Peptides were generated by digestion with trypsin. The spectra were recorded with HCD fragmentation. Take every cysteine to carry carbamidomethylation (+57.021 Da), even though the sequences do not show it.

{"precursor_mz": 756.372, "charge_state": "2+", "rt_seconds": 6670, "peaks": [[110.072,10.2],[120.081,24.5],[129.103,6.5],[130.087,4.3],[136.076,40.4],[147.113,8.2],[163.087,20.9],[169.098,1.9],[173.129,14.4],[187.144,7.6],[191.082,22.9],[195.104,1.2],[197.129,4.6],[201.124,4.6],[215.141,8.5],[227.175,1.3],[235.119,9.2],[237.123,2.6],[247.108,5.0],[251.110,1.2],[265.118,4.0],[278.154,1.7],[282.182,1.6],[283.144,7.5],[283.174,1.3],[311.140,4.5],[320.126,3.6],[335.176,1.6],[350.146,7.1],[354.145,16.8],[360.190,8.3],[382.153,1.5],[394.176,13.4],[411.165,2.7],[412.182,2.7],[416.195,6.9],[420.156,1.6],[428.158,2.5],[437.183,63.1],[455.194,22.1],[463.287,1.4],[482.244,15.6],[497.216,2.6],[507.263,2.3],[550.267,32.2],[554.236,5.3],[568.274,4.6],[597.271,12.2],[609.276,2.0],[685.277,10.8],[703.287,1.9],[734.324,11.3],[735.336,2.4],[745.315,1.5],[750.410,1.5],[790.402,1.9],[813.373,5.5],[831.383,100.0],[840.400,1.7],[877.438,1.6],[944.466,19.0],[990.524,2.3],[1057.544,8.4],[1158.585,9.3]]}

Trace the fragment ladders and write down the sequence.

The precursor has m/z 756.372 and charge 2+, which gives a neutral mass of 1510.729 Da.

Reading the y ions from the C-terminus, with water plus a proton (19.018) as the start:
y1 147.113: +128.095 = K
y2 278.154: +131.041 = M
y3 335.176: +57.022 = G
y4 482.244: +147.068 = F
y5 597.271: +115.027 = D
y6 734.324: +137.053 = H
y7 831.383: +97.059 = P
y8 944.466: +113.083 = L/I
y9 1057.544: +113.078 = L/I
Gap between the last y ion and the whole peptide (MH+): 454.19 = a gap that this step does not resolve

The b ladder begins at 1.007 (a proton) and is read from the N-terminus:
b1 191.082: +190.075 = F with the terminal +43.01
b2 354.145: +163.063 = Y
b3 455.194: +101.049 = T
b4 568.274: +113.080 = L/I

This spectrum was matched to (carb)-FYTLIPHDFGMK, which has a computed mass of 1510.728 Da. These steps cannot tell L from I.

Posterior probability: 99%
Peak identities: 147.11 y1+; 278.15 y2+; 335.18 y3+; 482.24 y4+; 597.27 y5+; 734.32 y6+; 831.38 y7+; 416.20 y7++; 944.47 y8+; 1057.54 y9+; 191.08 b1+; 354.15 b2+; 455.19 b3+; 568.27 b4+; 129.10 y1-H2O+; 130.09 y1-NH3+; 813.37 y7-H2O+; 437.18 b3-H2O+; 550.27 b4-H2O+; 163.09 a1+; 187.14 internal TL-CO; 197.13 internal TL-H2O; 215.14 internal TL; 227.18 internal LI; 235.12 internal PH; 237.12 internal YT-CO; 247.11 internal YT-H2O; 265.12 internal YT; 320.13 internal DFG; 350.15 internal PHD; 497.22 internal PHDF; 554.24 internal PHDFG; 685.28 internal PHDFGM; 110.07 H immonium; 120.08 F immonium; 136.08 Y immonium